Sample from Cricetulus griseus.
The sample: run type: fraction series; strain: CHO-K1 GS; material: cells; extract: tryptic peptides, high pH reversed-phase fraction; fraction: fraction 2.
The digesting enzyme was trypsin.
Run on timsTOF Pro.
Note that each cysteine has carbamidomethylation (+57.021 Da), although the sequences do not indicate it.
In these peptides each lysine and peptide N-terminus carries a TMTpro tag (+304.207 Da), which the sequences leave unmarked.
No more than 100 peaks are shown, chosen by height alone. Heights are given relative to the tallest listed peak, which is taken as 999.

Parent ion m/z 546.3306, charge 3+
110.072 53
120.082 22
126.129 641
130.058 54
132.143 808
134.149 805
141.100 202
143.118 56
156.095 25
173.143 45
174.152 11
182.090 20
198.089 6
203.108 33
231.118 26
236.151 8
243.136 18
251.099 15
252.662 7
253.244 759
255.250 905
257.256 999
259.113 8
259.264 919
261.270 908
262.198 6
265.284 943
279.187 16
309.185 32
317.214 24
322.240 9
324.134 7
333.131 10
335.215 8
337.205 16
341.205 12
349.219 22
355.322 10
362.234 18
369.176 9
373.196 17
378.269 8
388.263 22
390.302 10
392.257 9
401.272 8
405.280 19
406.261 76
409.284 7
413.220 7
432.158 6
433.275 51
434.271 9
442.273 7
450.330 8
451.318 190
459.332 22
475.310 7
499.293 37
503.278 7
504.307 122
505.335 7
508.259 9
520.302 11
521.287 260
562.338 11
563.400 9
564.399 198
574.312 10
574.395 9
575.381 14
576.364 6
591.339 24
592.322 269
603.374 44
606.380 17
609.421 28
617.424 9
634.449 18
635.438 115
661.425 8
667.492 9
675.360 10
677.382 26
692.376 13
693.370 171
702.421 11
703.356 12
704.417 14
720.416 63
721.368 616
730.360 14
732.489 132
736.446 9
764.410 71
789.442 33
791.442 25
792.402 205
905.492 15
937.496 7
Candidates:
1) TDAEALPALK, 0.99
Precursor mass error: +0.4 ppm
Backbone bonds with an ion: 9 of 9
Identified fragments:
reporter ion	126.129
reporter ion	132.143
reporter ion	134.149
a1	378.269
b1	406.261
y1	451.318
b2-H2O	503.278
b2	521.287
y2	564.399
b3-H2O	574.312
b3	592.322
y3-H2O	617.424
y3	635.438
a4	693.370
b4-H2O	703.356
b4	721.368
y4	732.489
a5	764.410
b5	792.402
b6	905.492